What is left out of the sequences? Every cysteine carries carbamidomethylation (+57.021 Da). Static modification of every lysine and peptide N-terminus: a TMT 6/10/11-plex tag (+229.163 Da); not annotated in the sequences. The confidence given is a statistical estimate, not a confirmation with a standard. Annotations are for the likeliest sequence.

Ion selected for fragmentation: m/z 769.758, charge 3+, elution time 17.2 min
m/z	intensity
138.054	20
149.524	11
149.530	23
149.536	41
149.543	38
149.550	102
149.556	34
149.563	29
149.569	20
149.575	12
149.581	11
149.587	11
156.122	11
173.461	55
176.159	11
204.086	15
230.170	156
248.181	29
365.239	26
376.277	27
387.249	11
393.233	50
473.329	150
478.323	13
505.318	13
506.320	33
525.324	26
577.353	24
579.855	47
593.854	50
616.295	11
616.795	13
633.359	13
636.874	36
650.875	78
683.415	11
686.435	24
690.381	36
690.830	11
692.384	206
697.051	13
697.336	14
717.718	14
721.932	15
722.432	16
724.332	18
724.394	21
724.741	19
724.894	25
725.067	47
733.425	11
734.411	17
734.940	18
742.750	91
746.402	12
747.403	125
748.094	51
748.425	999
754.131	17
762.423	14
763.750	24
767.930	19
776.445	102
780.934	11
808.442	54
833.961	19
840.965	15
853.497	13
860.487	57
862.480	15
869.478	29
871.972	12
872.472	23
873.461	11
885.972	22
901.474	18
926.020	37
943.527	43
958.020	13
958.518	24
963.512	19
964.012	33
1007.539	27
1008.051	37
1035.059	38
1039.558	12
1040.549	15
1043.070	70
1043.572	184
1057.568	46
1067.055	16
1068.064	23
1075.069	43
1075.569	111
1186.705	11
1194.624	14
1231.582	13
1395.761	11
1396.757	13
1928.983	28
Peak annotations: 376.277 [y1]; 473.329 [y2]; 633.359 [y3]; 690.381 [y4]; 747.403 [y5]; 860.487 [y6]; 808.442 [y10++]; 901.474 [y12++]; 958.020 [y13++]; 393.233 [b1]; 506.320 [b2]; 577.353 [b3]; 692.384 [b4]; 525.324 [b5++]; 1186.705 [b6]; 593.854 [b6++]; 650.875 [b7++]; 724.394 [b8++]; 780.934 [b9++]; 943.527 [y7-CH4SO]; 1057.568 [y8-CH4SO]; 1194.624 [y9-CH4SO]; 776.445 [y10-CH4SO++]; 869.478 [y12-CH4SO++]; 926.020 [y13-CH4SO++]; 365.239 [a1]; 478.323 [a2]; 748.425 [prec-CH4SO+++]; 763.750 [prec-H2O+++]; 230.170 [whole tag]; 724.894 [b8++ isotope]; 958.518 [y13++ isotope]
Candidate sequences:
1. YIADKHNM(ox)LGGCPK, probability 99%
Theoretical neutral mass: 2306.2484 Da
Intensity explained: 57%
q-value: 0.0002
Protein match: Glutathione S-transferase class-mu 26 kDa isozyme (P08515)
Species: Schistosoma japonicum
Neutral mass: 2306.252 Da
Order not shown by the fragments: none

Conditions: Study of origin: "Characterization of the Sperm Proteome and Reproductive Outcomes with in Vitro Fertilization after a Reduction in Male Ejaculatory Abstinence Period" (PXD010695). This one is from Homo sapiens. The study asks why semen from a short ejaculatory abstinence gives better sperm quality and IVF outcomes. Normal men gave a semen sample after 3–7 days of abstinence and a second one after 1–3 hours, and sperm proteomes and protein lysine modifications were compared between the two abstinence periods. The sample: material: sperm from semen; clinical group: normal. Digestion was done with trypsin. Instrument = Orbitrap Fusion; fragmentation = HCD.